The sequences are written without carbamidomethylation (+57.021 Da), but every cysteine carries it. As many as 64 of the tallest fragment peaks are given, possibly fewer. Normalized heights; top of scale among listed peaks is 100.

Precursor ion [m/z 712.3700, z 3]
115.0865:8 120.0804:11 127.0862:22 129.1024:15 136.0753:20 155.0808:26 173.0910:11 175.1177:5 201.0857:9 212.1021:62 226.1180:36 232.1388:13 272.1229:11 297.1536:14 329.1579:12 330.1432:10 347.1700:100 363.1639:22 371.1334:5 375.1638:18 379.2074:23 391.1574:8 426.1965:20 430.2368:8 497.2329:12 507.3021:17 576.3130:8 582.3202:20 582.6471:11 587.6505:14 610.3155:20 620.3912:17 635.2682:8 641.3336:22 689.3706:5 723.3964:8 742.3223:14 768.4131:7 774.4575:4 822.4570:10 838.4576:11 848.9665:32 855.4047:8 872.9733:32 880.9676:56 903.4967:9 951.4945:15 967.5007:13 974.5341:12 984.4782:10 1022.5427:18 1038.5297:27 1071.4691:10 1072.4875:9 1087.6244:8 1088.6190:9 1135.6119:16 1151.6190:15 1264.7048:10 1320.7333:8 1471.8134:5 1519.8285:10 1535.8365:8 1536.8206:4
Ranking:
  GPGYPQAEALLAEAM[Oxidation]LKFGR - 0.99
Molecular formula: C96H151N25O28S; Calculated mass: 2134.0881 Da; Bond coverage: 14 of 19; Protein match: Endophilin-A1 (SH3GL2, Q99962); Location: 83-102; Observed mass: 2134.088 Da
Peak identities:
115.0865 8 ?
120.0804 11 imm. F
127.0862 22 a_2
129.1024 15 ?
136.0753 20 imm. Y
155.0808 26 b_2
173.0910 11 ?
175.1177 5 y_1
201.0857 9 ?
212.1021 62 b_3
226.1180 36 ?
232.1388 13 y_2
272.1229 11 int. AEA
297.1536 14 int. PQA
329.1579 12 ?
330.1432 10 ?
347.1700 100 a_4
363.1639 22 ?
371.1334 5 ?
375.1638 18 b_4
379.2074 23 y_3
391.1574 8 ?
426.1965 20 int. PQAE
430.2368 8 ?
497.2329 12 int. PQAEA
507.3021 17 y_4
576.3130 8 y_10++
582.3202 20 ?
582.6471 11 ?
587.6505 14 ?
610.3155 20 int. PQAEAL
620.3912 17 y_5
635.2682 8 ?
641.3336 22 ?
689.3706 5 ?
723.3964 8 ?
742.3223 14 ?
768.4131 7 y_14++
774.4575 4 y_7-CH4SO
822.4570 10 ?
838.4576 11 y_7
848.9665 32 y_16-CH4SO++
855.4047 8 ?
872.9733 32 ?
880.9676 56 y_16++
903.4967 9 y_8-CH4SO
951.4945 15 ?
967.5007 13 y_8
974.5341 12 y_9-CH4SO
984.4782 10 b_10
1022.5427 18 ?
1038.5297 27 y_9
1071.4691 10 ?
1072.4875 9 ?
1087.6244 8 y_10-CH4SO
1088.6190 9 y_10-CH4SO isotope
1135.6119 16 ?
1151.6190 15 y_10
1264.7048 10 y_11
1320.7333 8 ?
1471.8134 5 y_14-CH4SO
1519.8285 10 ?
1535.8365 8 ?
1536.8206 4 ?

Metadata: This sample is of Homo sapiens origin. The digesting enzyme was trypsin. The peptide ions were fragmented by HCD.